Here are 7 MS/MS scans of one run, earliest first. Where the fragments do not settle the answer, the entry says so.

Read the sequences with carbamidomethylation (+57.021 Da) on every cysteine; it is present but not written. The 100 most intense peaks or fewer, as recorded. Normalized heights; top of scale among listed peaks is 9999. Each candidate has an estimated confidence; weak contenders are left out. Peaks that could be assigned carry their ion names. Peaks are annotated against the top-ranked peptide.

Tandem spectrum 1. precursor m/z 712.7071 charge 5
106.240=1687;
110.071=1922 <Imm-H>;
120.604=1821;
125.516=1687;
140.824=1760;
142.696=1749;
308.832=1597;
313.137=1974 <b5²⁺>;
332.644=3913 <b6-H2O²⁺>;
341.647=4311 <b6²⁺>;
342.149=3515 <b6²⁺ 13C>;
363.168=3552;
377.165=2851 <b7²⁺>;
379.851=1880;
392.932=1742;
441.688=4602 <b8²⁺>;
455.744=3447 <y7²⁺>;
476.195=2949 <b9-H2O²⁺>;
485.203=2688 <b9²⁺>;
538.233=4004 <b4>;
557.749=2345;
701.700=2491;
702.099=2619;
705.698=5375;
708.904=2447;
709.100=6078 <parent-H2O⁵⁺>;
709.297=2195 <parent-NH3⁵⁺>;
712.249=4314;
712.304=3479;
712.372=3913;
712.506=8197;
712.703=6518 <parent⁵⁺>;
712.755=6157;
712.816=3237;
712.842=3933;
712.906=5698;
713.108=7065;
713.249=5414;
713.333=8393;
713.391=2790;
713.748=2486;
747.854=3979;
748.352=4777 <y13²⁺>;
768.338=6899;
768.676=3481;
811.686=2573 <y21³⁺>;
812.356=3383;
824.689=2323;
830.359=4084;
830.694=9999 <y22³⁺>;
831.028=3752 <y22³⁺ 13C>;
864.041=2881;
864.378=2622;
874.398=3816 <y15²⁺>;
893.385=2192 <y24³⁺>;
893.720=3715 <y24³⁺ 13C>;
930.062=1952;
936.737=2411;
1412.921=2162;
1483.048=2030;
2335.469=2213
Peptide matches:
1) RDEHSGAESTGEGQQQDHDGSPNN[Deamidated]DQEQRPPR (unlikely, 35%)
2) RDEHSGAESTGEGQQQDHDGSPN[Deamidated]NDQEQRPPR (unlikely, 30%)
Positional isomers that this scan does not fully resolve.

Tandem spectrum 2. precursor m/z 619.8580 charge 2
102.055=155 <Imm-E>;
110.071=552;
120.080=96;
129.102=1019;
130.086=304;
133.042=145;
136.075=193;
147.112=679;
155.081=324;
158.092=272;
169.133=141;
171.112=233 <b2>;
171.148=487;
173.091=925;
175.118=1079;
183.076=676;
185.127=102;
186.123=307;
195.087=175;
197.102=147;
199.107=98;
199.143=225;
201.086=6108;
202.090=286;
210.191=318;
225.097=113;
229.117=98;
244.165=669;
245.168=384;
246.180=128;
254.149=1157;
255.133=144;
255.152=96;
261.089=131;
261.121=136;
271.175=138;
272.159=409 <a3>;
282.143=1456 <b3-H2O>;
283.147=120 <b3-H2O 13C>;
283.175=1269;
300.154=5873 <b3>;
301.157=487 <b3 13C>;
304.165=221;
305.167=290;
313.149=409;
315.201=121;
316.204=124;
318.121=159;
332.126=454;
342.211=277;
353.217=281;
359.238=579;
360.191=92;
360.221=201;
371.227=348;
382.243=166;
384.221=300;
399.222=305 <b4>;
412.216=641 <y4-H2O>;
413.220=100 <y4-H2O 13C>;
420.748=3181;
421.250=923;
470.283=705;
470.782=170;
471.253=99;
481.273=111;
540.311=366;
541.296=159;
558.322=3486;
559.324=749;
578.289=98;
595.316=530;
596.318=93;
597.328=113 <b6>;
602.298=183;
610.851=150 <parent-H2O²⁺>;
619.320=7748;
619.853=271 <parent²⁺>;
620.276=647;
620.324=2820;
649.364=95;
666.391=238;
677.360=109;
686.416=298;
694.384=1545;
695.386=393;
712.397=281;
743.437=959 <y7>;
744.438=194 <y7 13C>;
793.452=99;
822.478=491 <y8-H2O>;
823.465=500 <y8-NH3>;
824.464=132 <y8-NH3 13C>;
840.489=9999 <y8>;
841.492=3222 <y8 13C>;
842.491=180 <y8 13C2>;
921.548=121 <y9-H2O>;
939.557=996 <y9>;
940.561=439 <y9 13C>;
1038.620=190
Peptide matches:
1) GIEVPTVLPNTV (possible, 50%)

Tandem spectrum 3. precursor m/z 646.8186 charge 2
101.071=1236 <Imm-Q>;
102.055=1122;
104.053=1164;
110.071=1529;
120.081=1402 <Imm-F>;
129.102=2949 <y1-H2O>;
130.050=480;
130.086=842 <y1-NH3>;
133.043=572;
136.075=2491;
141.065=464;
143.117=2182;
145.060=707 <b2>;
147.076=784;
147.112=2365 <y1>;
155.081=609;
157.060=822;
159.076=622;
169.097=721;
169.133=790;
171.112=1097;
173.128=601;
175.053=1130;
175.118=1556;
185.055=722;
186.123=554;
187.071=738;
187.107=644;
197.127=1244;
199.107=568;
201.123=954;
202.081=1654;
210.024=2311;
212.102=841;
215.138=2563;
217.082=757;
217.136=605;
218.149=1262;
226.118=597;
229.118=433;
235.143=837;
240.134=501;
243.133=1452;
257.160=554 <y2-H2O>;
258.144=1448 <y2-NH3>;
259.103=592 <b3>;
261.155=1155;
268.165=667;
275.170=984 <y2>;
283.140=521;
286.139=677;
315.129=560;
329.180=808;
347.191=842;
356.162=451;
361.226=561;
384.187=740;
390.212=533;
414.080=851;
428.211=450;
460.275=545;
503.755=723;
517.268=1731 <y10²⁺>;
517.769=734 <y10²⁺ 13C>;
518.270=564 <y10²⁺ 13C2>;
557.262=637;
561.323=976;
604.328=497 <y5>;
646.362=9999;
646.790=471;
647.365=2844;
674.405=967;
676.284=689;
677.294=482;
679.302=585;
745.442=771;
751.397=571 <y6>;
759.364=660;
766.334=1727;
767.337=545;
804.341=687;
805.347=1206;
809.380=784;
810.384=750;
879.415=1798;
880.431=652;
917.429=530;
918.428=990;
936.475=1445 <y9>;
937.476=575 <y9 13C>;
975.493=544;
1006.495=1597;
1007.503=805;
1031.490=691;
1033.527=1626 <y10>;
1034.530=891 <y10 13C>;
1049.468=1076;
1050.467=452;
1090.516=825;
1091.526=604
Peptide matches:
1) SGNPGGAFTIDQK selected as M+1 (confident, 99%)

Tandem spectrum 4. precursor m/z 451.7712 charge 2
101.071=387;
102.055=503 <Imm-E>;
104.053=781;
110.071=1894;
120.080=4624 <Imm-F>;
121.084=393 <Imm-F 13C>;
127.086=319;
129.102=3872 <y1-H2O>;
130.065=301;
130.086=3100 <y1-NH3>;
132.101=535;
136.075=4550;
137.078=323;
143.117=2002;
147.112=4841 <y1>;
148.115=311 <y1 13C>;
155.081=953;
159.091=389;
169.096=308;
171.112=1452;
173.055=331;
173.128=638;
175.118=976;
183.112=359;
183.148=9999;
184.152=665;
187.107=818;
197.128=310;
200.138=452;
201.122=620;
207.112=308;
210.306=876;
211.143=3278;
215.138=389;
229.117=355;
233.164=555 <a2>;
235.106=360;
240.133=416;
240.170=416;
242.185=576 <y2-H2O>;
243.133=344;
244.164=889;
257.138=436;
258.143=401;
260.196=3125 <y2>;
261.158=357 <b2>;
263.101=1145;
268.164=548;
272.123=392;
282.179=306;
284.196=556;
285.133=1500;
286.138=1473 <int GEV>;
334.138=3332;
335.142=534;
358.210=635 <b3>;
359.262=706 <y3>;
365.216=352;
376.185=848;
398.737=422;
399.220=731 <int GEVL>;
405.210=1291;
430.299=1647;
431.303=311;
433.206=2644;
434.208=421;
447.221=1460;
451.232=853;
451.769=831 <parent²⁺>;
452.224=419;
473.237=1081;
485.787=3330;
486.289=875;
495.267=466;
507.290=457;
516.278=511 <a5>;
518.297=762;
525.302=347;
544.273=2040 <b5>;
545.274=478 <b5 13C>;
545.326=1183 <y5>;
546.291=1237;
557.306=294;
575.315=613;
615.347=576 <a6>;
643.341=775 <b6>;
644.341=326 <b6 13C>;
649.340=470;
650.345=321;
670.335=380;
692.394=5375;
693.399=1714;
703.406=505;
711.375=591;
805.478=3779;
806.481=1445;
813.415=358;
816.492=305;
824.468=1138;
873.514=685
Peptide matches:
1) LFPGEVLK (probable, 90%)

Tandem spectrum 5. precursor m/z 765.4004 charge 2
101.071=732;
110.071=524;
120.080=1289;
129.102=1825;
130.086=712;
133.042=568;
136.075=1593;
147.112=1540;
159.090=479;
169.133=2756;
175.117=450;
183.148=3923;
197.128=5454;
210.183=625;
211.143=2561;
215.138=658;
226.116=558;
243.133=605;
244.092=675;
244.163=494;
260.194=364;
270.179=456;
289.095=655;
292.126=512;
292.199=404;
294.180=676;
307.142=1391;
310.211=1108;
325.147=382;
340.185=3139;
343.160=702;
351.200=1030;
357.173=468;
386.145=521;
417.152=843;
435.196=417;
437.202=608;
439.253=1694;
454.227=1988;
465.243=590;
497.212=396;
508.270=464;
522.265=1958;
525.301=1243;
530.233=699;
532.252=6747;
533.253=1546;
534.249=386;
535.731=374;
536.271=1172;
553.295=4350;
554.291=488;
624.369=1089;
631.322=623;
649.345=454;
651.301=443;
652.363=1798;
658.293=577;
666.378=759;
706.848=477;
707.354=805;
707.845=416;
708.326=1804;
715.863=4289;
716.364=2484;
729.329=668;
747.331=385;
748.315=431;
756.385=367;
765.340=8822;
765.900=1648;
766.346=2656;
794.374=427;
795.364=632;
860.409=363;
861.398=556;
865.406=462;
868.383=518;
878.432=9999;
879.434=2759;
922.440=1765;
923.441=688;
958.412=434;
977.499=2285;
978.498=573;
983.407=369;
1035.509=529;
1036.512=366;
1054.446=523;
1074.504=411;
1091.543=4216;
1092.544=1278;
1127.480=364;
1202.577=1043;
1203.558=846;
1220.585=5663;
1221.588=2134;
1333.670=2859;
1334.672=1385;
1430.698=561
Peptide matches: not identified

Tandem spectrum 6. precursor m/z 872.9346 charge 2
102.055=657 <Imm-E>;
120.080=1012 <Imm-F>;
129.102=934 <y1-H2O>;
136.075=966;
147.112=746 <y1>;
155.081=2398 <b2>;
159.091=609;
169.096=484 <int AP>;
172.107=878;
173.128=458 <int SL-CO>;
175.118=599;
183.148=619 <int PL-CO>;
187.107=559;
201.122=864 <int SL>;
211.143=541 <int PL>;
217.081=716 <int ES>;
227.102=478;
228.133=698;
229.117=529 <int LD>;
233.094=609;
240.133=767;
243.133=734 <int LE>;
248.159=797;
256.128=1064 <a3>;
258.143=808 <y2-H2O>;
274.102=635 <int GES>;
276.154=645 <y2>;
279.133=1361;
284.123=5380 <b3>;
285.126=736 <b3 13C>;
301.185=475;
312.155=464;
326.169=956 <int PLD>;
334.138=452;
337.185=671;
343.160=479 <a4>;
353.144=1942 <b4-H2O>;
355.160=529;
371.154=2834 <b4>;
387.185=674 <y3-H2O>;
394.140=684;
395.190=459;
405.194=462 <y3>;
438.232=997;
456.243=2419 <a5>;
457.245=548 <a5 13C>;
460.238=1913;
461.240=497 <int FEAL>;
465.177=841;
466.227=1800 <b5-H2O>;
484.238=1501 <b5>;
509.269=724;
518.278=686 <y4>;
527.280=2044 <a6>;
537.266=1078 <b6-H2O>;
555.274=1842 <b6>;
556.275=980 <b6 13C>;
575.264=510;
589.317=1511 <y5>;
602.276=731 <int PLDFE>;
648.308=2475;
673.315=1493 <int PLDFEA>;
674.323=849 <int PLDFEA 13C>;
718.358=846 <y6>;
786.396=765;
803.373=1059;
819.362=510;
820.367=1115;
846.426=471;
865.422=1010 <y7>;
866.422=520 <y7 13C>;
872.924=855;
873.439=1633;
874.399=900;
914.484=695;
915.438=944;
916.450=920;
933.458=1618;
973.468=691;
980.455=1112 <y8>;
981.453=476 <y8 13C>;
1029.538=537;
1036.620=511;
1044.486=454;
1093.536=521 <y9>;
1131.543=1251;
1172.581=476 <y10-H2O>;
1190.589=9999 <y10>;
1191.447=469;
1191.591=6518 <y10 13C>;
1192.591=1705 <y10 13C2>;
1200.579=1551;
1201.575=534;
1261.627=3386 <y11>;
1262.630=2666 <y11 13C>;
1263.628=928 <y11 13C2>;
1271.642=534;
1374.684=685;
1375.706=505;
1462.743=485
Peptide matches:
1) PGESLAPLDFEALEEK (confident, 99%)

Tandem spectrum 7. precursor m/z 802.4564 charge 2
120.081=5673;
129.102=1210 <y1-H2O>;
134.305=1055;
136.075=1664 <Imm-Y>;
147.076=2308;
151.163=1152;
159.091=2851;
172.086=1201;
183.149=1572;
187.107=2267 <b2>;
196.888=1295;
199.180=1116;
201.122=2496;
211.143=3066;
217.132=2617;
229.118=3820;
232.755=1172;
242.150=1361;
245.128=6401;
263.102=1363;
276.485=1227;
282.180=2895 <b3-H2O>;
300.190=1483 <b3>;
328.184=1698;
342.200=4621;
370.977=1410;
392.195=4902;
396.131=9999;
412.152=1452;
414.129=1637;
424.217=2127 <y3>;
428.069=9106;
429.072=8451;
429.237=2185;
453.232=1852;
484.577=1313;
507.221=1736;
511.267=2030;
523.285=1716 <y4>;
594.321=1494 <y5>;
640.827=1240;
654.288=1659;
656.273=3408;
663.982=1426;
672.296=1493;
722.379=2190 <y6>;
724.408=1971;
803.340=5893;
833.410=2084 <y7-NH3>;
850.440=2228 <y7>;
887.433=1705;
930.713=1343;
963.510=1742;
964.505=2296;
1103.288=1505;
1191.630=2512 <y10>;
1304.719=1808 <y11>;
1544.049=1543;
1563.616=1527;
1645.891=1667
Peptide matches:
1) VSILDLLQQAVNYK (confident, 99%)

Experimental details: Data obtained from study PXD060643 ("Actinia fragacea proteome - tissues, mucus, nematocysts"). Sample origin: Actinia fragacea. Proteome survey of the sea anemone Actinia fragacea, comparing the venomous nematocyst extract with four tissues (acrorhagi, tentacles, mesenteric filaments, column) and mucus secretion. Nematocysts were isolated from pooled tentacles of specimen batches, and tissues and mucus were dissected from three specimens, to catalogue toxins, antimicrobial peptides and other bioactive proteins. Experimental condition: extract: SDT buffer protein extract, trypsin digest. Proteolytic enzyme: trypsin. MS/MS acquired on Q Exactive HF.